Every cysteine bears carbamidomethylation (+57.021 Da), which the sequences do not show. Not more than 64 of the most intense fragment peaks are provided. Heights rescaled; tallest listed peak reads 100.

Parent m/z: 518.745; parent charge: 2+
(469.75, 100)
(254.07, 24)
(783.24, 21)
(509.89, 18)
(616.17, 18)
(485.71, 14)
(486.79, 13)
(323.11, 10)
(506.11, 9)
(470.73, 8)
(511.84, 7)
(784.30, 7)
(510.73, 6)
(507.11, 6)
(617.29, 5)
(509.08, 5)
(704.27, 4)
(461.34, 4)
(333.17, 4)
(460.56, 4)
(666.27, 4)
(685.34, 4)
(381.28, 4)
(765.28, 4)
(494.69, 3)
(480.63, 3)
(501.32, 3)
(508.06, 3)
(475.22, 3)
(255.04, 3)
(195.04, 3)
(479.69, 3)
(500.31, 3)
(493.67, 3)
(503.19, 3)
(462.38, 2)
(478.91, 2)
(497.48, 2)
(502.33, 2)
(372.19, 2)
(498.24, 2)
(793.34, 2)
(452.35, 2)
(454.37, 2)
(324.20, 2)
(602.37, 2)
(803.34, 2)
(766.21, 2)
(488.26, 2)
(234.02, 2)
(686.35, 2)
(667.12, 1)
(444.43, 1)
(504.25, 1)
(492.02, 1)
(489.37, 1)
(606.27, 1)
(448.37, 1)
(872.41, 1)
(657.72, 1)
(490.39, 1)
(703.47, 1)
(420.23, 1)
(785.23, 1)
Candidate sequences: unidentified

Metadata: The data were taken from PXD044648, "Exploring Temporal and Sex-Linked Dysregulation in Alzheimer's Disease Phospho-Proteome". Species: Mus musculus. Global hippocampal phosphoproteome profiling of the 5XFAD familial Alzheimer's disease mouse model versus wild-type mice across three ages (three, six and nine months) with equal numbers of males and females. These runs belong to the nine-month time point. The sample: material: hippocampus; time: 9 months of age; extract: TiO2-enriched phosphopeptides. Protease used: trypsin. Mass spectrometer: LTQ Orbitrap Elite. Fragmentation method: CID. Fragment m/z values are accurate only to about 0.5.